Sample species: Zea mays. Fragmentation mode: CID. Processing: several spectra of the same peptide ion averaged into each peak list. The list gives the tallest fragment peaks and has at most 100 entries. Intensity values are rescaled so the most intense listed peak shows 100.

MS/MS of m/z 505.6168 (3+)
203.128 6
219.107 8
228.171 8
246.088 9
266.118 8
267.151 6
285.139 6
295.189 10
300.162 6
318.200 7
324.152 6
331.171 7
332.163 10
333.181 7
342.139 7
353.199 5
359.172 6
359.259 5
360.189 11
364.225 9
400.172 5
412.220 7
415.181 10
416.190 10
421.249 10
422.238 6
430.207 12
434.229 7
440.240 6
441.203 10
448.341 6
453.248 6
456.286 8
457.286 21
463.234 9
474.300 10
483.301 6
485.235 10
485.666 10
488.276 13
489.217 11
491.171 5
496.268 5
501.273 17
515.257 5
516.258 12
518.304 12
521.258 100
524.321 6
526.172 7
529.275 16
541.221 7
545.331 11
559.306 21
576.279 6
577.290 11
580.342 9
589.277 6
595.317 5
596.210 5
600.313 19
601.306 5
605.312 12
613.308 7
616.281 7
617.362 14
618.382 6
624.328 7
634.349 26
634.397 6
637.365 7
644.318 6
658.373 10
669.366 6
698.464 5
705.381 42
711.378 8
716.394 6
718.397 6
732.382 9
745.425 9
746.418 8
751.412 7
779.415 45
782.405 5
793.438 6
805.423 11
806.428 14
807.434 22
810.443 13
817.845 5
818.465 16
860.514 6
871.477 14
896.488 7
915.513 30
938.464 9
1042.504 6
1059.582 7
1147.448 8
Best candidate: AVMNIAPLAISTTGR - confident, 99%
Mods: none
Theoretical neutral mass: 1513.8286 Da
Explained intensity: 31%
Residues whose order the peaks leave open: A1-N4, T13-R15
Ion assignments: 521.258 -> y5, 705.381 -> y7, 915.513 -> y9, 634.349 -> y6, 600.313 -> b6, 501.273 -> a5, 818.465 -> y8, 529.275 -> b5, 810.443 -> b8, 430.207 -> int(MNIA), 416.190 -> b4, 333.181 -> y3, 434.229 -> y4, 359.172 -> int(MNI), 353.199 -> y7²⁺, 601.306 -> b6 iso1